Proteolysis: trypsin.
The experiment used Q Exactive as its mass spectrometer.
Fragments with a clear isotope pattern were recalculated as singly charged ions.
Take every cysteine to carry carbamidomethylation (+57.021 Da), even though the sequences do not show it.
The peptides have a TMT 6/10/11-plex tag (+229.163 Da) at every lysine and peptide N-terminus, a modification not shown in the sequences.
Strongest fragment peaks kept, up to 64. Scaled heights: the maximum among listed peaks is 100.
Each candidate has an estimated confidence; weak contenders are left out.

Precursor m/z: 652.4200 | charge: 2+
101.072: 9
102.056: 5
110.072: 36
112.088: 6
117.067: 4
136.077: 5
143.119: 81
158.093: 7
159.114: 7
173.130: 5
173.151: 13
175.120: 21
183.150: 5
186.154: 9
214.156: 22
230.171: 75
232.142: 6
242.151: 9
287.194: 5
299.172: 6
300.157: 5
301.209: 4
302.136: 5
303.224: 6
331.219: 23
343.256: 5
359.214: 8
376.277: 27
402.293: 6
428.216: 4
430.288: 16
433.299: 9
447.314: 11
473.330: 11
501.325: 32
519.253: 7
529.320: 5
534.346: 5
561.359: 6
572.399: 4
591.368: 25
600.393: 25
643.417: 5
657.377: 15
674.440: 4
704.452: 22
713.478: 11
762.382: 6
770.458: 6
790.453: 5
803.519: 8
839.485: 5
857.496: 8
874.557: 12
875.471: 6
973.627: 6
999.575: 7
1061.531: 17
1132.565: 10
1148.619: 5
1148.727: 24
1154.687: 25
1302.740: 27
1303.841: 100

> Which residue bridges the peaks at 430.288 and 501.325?
The residue matching the gap of 71.037 is alanine (A), residue mass 71.037.

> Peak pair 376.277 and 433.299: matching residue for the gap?
Gap of 57.022 observed, consistent with residue mass 57.021 for glycine (G).

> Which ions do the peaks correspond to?
precursor (1303.841), cleaved tag (230.171), b3 (501.325), y1 (376.277), b4 (600.393), y4 (591.368), b1 (331.219), y5 (704.452), b2 (430.288), y7 (874.557), a3 (473.330), b5 (713.478), y2 (433.299), y6 (803.519), a1 (303.224), y8 (973.627), a2 (402.293), y3 (534.346), precursor-H2O++ (643.417), a4 (572.399)

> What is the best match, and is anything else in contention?
1) TVAVIGTGK (0.99)